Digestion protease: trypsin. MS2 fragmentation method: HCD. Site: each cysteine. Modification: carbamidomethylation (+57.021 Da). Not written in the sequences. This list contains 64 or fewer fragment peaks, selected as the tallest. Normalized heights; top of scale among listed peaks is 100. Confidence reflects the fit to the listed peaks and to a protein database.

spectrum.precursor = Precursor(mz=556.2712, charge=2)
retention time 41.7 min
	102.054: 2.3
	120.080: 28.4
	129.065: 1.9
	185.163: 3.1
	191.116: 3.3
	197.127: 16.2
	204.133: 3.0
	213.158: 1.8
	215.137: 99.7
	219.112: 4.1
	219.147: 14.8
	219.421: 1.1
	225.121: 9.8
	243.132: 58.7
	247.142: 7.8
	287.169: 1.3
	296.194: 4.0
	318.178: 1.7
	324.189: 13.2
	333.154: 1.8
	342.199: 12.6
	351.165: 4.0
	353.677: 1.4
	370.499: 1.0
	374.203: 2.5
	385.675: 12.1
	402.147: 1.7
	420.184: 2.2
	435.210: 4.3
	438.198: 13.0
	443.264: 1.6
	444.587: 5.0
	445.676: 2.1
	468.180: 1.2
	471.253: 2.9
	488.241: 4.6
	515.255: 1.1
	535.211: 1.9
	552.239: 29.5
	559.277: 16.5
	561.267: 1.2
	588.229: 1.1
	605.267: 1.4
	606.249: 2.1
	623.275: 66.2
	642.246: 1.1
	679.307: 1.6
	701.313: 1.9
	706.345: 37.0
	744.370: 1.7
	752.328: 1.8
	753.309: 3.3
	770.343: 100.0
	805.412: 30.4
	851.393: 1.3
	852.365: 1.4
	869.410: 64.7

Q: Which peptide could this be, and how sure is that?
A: EIVFANSM[Oxidation]GK (confidence 99%)

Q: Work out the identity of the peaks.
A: 102.05 a1; 120.08 imm. F; 185.16 int IV-CO; 191.12 int FA-CO; 204.13 y2; 213.16 int IV; 215.14 a2; 219.11 int FA; 219.15 int VF-CO; 225.12 b2-H2O; 243.13 b2; 247.14 int VF; 287.17 y3-CH4SO; 318.18 int VFA; 324.19 b3-H2O; 333.15 y3-H2O; 342.20 b3; 351.17 y3; 353.68 y7-CH4SO²⁺; 385.68 y7²⁺; 420.18 y4-H2O; 435.21 y8²⁺; 438.20 y4; 471.25 b4-H2O; 488.24 y5-CH4SO; 535.21 y5-NH3; 552.24 y5; 559.28 y6-CH4SO; 605.27 y6-H2O; 606.25 y6-NH3; 623.28 y6; 706.35 y7-CH4SO; 752.33 y7-H2O; 753.31 y7-NH3; 770.34 y7; 805.41 y8-CH4SO; 851.39 y8-H2O; 869.41 y8

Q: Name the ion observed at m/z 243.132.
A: m/z 243.132 is due to b2, that is, the first 2 residues (EI), charge 1+.

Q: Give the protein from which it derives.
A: Retroviral-like aspartic protease 1 (ASPRV1, Q53RT3), residues 185 to 194.

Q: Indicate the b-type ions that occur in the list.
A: b2 and b3.